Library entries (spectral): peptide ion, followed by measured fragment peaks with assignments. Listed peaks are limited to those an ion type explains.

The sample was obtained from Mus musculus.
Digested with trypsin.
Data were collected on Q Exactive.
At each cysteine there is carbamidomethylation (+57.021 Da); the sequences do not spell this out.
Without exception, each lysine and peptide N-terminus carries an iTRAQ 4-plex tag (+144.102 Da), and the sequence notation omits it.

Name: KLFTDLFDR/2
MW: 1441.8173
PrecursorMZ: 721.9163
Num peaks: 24
120.081 16 imm. F
145.108 19 tag ion
158.092 10 y1-NH3
175.119 100 y1
273.119 13 y2-NH3
290.146 6 y2
417.306 15 b1
420.188 9 y3-NH3
437.214 7 y3
447.270 52 b5++
502.396 7 a2
503.813 9 b6++
530.390 11 b2
550.298 91 y4
649.465 8 a3
665.326 7 y5
677.460 10 b3
760.497 8 b4-H2O
766.373 12 y6
893.535 56 b5
913.442 26 y7
1006.619 11 b6
1026.526 40 y8
1268.714 10 b8
Posterior probability: 99%

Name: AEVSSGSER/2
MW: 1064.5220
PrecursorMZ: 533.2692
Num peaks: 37
102.055 5 imm. E
112.087 5 imm. R-NH3
145.108 26 tag ion
158.093 15 y1-NH3
175.119 77 y1
188.151 31 a1
216.146 33 b1
217.082 5 internal SE
287.135 10 y2-NH3
304.161 5 y2
317.194 20 a2
345.189 76 b2
374.167 7 y3-NH3
416.263 17 a3
431.188 9 y4-NH3
444.258 43 b3
448.215 13 y4
513.279 11 b4-H2O
518.221 8 y5-NH3
524.263 17 precursor-H2O++
531.290 15 b4
535.247 24 y5
600.311 7 b5-H2O
604.269 6 y6-H2O
605.253 11 y6-NH3
618.323 5 b5
622.279 95 y6
657.334 9 b6-H2O
675.344 11 b6
703.338 6 y7-H2O
721.348 82 y7
744.366 12 b7-H2O
762.377 10 b7
832.381 16 y8-H2O
850.390 100 y8
873.407 5 b8-H2O
891.418 11 b8
Posterior probability: 99%

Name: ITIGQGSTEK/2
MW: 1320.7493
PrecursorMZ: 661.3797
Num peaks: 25
145.108 85 tag ion
187.144 9 internal TI-CO
215.139 10 internal TI
230.198 19 a1
258.193 33 b1
291.215 100 y1
341.231 20 b2-H2O
359.241 38 b2
402.247 17 y2-H2O
420.258 32 y2
444.330 12 a3
454.315 9 b3-H2O
472.327 11 b3
521.305 31 y3
529.346 12 b4
608.338 20 y4
665.359 48 y5
776.393 18 y6-NH3
793.418 11 y6
832.428 11 y7-H2O
833.418 9 y7-NH3
850.439 83 y7
963.524 24 y8
1046.561 8 y9-H2O
1064.571 36 y9
Posterior probability: 99%